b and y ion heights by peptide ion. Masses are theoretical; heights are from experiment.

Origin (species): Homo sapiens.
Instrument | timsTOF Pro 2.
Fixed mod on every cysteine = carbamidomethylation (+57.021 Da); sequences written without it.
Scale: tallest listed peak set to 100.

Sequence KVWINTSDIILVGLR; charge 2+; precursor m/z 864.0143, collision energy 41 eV
{228.17, 72} = b2,
{345.22, 66} = y3,
{414.25, 69} = b3,
{444.29, 78} = y4,
{527.33, 100} = b4,
{557.38, 84} = y5,
{641.38, 25} = b5,
{670.46, 59} = y6,
{783.55, 35} = y7,
{898.57, 11} = y8,
{944.48, 32} = b8,
{985.60, 23} = y9,
{1057.57, 53} = b9,
{1086.65, 33} = y10,
{1170.65, 21} = b10,
{1200.69, 87} = y11,
{1313.78, 9} = y12,
{1499.86, 67} = y13

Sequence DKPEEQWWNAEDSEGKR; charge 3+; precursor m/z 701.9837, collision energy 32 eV
{244.13, 87} = b2,
{288.66, 49} = y5++,
{346.17, 60} = y6++,
{360.24, 52} = y3,
{410.69, 49} = y7++,
{446.21, 44} = y8++,
{470.22, 62} = b4,
{489.28, 38} = y4,
{503.23, 61} = y9++,
{550.25, 80} = b8++,
{576.31, 100} = y5,
{596.27, 43} = y10++,
{599.27, 97} = b5,
{607.27, 57} = b9++,
{642.79, 34} = b10++,
{689.31, 11} = y11++,
{691.34, 69} = y6,
{707.31, 48} = b11++,
{727.33, 14} = b6,
{753.34, 63} = y12++,
{808.34, 24} = b13++,
{817.86, 77} = y13++,
{820.38, 61} = y7,
{882.38, 11} = y14++,
{891.42, 13} = y8,
{913.41, 66} = b7,
{930.91, 84} = y15++,
{1005.46, 69} = y9,
{1099.48, 39} = b8,
{1191.54, 30} = y10,
{1213.53, 22} = b9,
{1284.56, 26} = b10,
{1377.62, 65} = y11

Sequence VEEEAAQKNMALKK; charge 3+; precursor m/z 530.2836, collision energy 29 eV
{229.12, 61} = b2,
{275.21, 32} = y2,
{358.16, 9} = b3,
{388.29, 93} = y3,
{416.76, 56} = y7++,
{459.33, 42} = y4,
{487.20, 49} = b4,
{516.31, 46} = y9++,
{551.82, 100} = y10++,
{590.37, 47} = y5,
{601.28, 11} = b11++,
{616.34, 80} = y11++,
{629.28, 21} = b6,
{680.87, 70} = y12++,
{704.41, 11} = y6,
{745.39, 63} = y13++,
{757.34, 52} = b7,
{832.51, 18} = y7,
{960.57, 77} = y8,
{999.47, 9} = b9,
{1031.60, 30} = y9,
{1102.64, 9} = y10

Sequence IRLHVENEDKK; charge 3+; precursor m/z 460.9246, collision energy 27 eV
{275.21, 41} = y2,
{310.21, 77} = b5++,
{383.28, 14} = b3,
{390.23, 64} = y3,
{431.22, 31} = y7++,
{431.75, 69} = b7++,
{496.27, 56} = b8++,
{519.28, 52} = y4,
{520.34, 100} = b4,
{617.83, 52} = b10++,
{619.40, 62} = b5,
{633.32, 30} = y5,
{762.36, 52} = y6,
{861.43, 38} = y7,
{862.49, 61} = b7,
{1106.56, 49} = b9

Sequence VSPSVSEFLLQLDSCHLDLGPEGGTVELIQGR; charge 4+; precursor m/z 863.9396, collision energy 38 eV
{360.20, 28} = y3,
{407.74, 9} = y7++,
{458.27, 55} = y8++,
{470.26, 38} = b5,
{473.28, 39} = y4,
{515.29, 18} = y10++,
{557.29, 44} = b6,
{586.37, 43} = y5,
{628.34, 99} = y12++,
{656.85, 38} = y13++,
{686.34, 15} = b7,
{713.39, 34} = y14++,
{715.41, 100} = y6,
{814.48, 18} = y7,
{895.97, 36} = y17++,
{946.49, 22} = b9,
{972.55, 10} = y9,
{975.99, 36} = y18++,
{1014.49, 21} = b18++,
{1029.57, 31} = y10,
{1077.02, 19} = y20++,
{1099.54, 56} = b20++,
{1148.07, 17} = b21++,
{1158.61, 25} = y11,
{1187.63, 29} = b11,
{1254.13, 53} = y23++,
{1255.66, 18} = y12,
{1312.69, 35} = y13,
{1492.25, 18} = y27++